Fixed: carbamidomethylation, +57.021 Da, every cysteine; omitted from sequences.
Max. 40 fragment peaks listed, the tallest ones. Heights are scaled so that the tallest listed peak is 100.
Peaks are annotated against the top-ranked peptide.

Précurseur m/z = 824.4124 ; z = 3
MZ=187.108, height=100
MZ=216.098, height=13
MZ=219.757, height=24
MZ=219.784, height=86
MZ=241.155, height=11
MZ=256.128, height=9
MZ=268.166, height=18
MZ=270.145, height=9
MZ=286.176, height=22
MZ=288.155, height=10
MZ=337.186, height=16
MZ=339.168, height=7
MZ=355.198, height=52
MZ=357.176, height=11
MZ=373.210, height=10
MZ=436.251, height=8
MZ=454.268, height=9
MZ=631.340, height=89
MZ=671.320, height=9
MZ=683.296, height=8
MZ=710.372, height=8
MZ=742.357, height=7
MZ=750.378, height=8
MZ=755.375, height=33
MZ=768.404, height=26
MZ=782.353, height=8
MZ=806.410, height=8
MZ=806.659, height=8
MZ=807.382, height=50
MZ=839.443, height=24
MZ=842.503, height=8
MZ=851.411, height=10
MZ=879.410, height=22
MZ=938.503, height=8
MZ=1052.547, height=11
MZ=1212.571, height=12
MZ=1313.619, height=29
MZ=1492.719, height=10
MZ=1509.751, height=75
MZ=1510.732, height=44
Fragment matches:
ion	m/z
y6	631.34
y7 +H	768.40
y8 +A	839.44
y9 +V	938.50
y10 +N	1052.55
y11 +C	1212.57
y12 +T	1313.62
y14 +PV	1509.75
y14++	755.38
b2 +SV	187.11
b3 +V	286.18
b4 +S	373.21
y7-H2O	750.38
y14-NH3	1492.72
b3-H2O	268.17
b4-H2O	355.20
b5-H2O	454.27
internal SQ	216.10
internal PAT	270.15
internal SVT	288.16
internal PVTCNV	671.32
First choice: SVVSVTSSSQPVTCNVAHPATNTK
Probability correct: 90%
PTMs: only the fixed ones
Chemical formula: C102H171N31O38S
Monoisotopic mass: 2470.2122 Da
Mass error: +1.3 ppm
Precursor neutral mass: 2470.215 Da

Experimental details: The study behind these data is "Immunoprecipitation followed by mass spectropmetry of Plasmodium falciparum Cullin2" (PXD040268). The sample is from Plasmodium falciparum 3D7. Conditions of this sample: material: asexual blood-stage parasites (saponin-isolated); extract: anti-HA immunoprecipitate. The proteins underwent trypsin digestion. These are HCD spectra acquired on Q Exactive HF.